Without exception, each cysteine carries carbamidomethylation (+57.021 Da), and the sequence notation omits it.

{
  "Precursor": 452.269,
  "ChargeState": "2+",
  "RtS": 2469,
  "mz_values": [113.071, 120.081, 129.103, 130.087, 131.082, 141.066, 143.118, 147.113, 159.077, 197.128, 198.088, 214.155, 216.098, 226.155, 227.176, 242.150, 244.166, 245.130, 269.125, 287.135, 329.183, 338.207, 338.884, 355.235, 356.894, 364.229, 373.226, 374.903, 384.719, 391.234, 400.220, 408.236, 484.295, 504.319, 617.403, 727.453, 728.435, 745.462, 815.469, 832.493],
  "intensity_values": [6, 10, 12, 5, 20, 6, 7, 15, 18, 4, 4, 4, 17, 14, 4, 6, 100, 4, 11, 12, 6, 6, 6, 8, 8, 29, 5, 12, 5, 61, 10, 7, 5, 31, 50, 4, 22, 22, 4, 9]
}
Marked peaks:
244.166  y2
391.234  y3
617.403  y5
504.319  y4
728.435  y6-NH3
745.462  y6
131.082  a2
159.077  b2
216.098  internal SQ
147.113  y1
226.155  y2-H2O
287.135  b3
129.103  y1-H2O
269.125  b3-H2O
400.220  b4
120.081  imm. F
832.493  y7
355.235  internal QLI
408.236  y7-NH3++
329.183  internal SQL
141.066  b2-H2O
242.150  internal QL
130.087  y1-NH3
373.226  y3-H2O
214.155  internal QL-CO
227.176  internal LI
245.130  internal FP
198.088  internal SQ-H2O
815.469  y7-NH3
Top candidate: ASQLIFPK [high]
Mods: none
Formula: C43H70N10O11
Calculated mass: 902.5226 Da
Share of listed intensity explained: 84%
Bonds covered: 7 of 7
Protein match: DNA-directed RNA polymerase II subunit RPB4 (POLR2D, O15514)
Residues: 17-24
Taxon: Homo sapiens
Stretches of unproven order: none

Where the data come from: The specimen is from Homo sapiens. Precursor fragmentation: HCD.